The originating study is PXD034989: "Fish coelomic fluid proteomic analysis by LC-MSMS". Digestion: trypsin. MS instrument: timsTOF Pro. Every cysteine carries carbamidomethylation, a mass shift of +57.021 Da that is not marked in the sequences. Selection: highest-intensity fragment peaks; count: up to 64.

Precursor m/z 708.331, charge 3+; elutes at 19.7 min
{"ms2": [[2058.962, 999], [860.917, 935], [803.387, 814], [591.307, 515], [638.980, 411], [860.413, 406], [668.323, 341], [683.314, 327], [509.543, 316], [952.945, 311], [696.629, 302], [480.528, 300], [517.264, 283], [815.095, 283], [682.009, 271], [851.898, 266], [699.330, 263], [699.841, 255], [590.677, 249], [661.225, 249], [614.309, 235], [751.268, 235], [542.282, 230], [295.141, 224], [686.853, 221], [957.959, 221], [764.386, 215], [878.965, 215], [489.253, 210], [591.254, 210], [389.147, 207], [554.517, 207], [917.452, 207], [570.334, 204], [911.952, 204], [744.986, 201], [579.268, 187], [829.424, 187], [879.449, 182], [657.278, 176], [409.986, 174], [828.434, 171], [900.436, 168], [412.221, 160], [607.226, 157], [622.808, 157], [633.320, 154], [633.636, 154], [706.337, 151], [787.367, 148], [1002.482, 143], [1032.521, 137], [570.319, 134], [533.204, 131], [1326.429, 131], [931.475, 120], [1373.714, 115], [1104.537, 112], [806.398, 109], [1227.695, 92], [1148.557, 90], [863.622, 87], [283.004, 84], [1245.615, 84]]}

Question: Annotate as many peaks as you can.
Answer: 389.15 int. CVE | 533.20 b(5) | 591.31 y(5) | 622.81 y(11)++ | 686.85 y(12)++ | 706.34 y(6) | 751.27 b(7) | 787.37 y(14)-NH3++ | 803.39 y(7) | 851.90 y(15)-NH3++ | 860.41 y(15)++ | 931.48 y(8) | 1032.52 y(9)

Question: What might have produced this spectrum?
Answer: GSCVEAM(ox)KPDTKPDSLSER 99%